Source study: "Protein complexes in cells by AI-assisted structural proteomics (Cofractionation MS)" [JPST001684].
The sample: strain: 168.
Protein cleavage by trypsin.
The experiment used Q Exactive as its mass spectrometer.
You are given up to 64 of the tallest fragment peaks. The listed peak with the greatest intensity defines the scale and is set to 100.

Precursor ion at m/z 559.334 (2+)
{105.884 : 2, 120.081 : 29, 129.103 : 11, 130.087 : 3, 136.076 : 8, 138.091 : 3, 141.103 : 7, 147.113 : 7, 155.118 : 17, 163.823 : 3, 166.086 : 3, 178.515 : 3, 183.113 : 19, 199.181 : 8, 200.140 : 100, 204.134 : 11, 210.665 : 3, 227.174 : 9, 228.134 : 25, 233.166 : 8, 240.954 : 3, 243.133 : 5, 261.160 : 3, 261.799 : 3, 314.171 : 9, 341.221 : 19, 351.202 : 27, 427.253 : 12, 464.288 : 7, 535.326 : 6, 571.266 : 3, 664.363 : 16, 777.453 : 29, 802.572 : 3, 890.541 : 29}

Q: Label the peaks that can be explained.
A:
120.08	immonium F
129.10	y1-H2O
130.09	y1-NH3
147.11	y1
199.18	int(LL-CO)
200.14	a2
204.13	y2
227.17	int(LL)
228.13	b2
233.17	int(LF-CO)
243.13	int(LE)
261.16	int(LF)
314.17	int(LEA)
341.22	b3
351.20	y3
427.25	int(LLEA)
464.29	y4
535.33	y5
664.36	y6
777.45	y7
890.54	y8

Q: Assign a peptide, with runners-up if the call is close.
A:
- NLLLEALFGK	99%

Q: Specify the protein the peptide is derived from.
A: Uncharacterized zinc protease YmfH (ymfH, O31766), residues 284 to 293.

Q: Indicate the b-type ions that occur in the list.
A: b2 and b3.